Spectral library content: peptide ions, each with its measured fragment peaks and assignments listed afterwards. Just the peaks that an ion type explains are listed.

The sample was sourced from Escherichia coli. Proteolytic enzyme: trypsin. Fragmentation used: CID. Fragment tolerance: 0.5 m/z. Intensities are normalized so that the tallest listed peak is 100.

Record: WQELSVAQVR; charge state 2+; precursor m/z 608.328
901.4; 100 <y8>
599.1; 73 <precursor-H2O++>
659.3; 44 <y6>
473.1; 39 <y4>
315.1; 34 <b2>
902.3; 31 <y8 M+1>
772.3; 30 <y7>
298.1; 26 <b2-NH3>
557.1; 18 <b4>
444.1; 17 <b3>
402.1; 13 <y3>
Confidence: secure

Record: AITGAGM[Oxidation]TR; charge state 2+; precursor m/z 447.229
438.1; 100 <precursor-H2O++>
355.2; 78 <y7++>
709.2; 57 <y7>
480.1; 32 <y4>
608.2; 25 <y6>
414.1; 21 <b5>
710.2; 18 <y7 M+1>
185.1; 11 <b2>
286.1; 10 <b3>
551.1; 10 <y5>
591.1; 7 <y6-NH3>
343.0; 6 <b4>
481.2; 5 <y4 M+1>
609.2; 5 <y6 M+1>
325.1; 3 <b4-H2O>
276.1; 3 <y2>
Confidence: secure

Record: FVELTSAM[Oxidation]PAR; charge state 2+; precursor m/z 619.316
610.1; 100 <precursor-H2O++>
749.3; 48 <y7>
648.2; 35 <y6>
490.2; 31 <y4>
343.1; 30 <y3>
895.3; 28 <b8>
991.4; 24 <y9>
561.2; 20 <y5>
862.4; 18 <y8>
489.1; 18 <b4>
590.2; 18 <b5>
750.2; 14 <y7 M+1>
219.1; 11 <a2>
649.2; 10 <y6 M+1>
376.1; 10 <b3>
730.2; 10 <b7-H2O>
748.3; 9 <b7>
1063.4; 9 <b10>
562.1; 8 <y5 M+1>
247.0; 7 <b2>
491.1; 7 <y4 M+1>
Confidence: secure